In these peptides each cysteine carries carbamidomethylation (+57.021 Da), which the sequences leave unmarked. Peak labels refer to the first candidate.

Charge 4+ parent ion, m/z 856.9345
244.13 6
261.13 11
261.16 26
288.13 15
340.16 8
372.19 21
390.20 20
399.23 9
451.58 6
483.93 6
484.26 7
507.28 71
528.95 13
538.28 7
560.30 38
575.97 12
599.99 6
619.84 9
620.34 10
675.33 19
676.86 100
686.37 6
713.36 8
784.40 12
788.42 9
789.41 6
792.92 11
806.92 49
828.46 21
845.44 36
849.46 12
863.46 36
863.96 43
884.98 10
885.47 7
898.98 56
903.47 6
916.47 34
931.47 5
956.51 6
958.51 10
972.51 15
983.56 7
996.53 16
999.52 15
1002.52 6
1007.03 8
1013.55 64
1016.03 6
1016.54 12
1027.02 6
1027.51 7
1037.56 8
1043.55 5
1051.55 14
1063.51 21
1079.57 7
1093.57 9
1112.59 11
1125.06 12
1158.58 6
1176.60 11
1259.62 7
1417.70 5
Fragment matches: 261.16 -> y2 +NK, 390.20 -> y3 +E, 560.30 -> y5 +GI, 675.33 -> y6 +D, 788.42 -> y7 +L, 845.44 -> y8 +G, 916.47 -> y9 +A, 1063.51 -> y10 +M(ox), 1176.60 -> y11 +L, 399.23 -> b3 +RIE, 1013.55 -> b8, 507.28 -> b8++, 619.84 -> b11++ +PGA, 676.86 -> b12++ +N, 451.58 -> b12+++, 483.93 -> b13+++ +P, 806.92 -> b14++ +Y, 538.28 -> b14+++, 863.46 -> b15++ +L, 575.97 -> b15+++, 898.98 -> b16++ +A, 972.51 -> b17++ +F, 1016.03 -> b18++ +S, 1051.55 -> b19++ +A, 1125.06 -> b20++ +M(ox), 244.13 -> y2-NH3, 372.19 -> y3-H2O, 999.52 -> y10-CH4SO, 1112.59 -> y11-CH4SO, 1158.58 -> y11-H2O, 1417.70 -> y14-CH4SO, 996.53 -> b8-NH3, 1007.03 -> b18-H2O++, 261.13 -> internal M(ox)L, 340.16 -> internal PGAN, 484.26 -> b13+++ 13C, 620.34 -> b11++ 13C, 863.96 -> b15++ 13C, 1016.54 -> b18++ 13C
Shortlist:
* RIEVRFPDPGANPYLAFSAM(ox)LM(ox)AGLDGIENK - 0.99
PTMs: oxidation on M20 and oxidation on M22; Backbone bonds with an ion: 20 of 30; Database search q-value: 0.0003; Protein's organism: Nitrospira moscoviensis; Precursor neutral mass: 3423.709 Da

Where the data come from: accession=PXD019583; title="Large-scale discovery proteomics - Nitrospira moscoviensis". The sample was taken from Nitrospira moscoviensis. Protease: trypsin. Which instrument? Q Exactive.